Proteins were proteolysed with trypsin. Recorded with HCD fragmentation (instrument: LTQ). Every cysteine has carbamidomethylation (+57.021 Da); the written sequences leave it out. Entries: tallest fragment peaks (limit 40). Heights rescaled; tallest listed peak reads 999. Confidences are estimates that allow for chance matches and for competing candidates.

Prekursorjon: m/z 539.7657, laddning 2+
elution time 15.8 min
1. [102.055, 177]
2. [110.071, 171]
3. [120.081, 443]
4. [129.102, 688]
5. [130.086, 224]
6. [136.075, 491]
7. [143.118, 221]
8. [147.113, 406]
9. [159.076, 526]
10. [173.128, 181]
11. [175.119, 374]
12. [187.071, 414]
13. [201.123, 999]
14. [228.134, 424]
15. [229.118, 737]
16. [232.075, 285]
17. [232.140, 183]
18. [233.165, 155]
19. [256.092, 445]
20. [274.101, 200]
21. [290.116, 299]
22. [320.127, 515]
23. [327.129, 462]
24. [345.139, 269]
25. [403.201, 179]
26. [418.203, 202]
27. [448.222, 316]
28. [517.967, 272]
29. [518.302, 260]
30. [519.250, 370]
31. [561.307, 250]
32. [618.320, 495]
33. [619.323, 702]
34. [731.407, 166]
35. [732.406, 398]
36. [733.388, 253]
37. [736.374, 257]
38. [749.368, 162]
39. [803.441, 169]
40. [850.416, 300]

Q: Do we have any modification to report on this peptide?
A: Yes. To report: oxidation on M10.

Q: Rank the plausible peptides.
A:
1. VETGMIKPGM[+15.9949]	95%
2. VETGMIKP[+15.9949]GM	5%
The peaks do not settle the modification site.

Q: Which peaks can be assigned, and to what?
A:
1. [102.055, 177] immonium E
2. [110.071, 171] none
3. [120.081, 443] none
4. [129.102, 688] none
5. [130.086, 224] none
6. [136.075, 491] none
7. [143.118, 221] none
8. [147.113, 406] none
9. [159.076, 526] y2-CH4SO
10. [173.128, 181] none
11. [175.119, 374] none
12. [187.071, 414] none
13. [201.123, 999] a2
14. [228.134, 424] none
15. [229.118, 737] b2
16. [232.075, 285] none
17. [232.140, 183] none
18. [233.165, 155] none
19. [256.092, 445] none
20. [274.101, 200] none
21. [290.116, 299] int. TGM
22. [320.127, 515] y3
23. [327.129, 462] none
24. [345.139, 269] none
25. [403.201, 179] int. TGMI
26. [418.203, 202] none
27. [448.222, 316] y4
28. [517.967, 272] none
29. [518.302, 260] none
30. [519.250, 370] none
31. [561.307, 250] y5
32. [618.320, 495] none
33. [619.323, 702] none
34. [731.407, 166] none
35. [732.406, 398] none
36. [733.388, 253] none
37. [736.374, 257] none
38. [749.368, 162] y7
39. [803.441, 169] none
40. [850.416, 300] y8

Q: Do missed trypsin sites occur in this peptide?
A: There are none.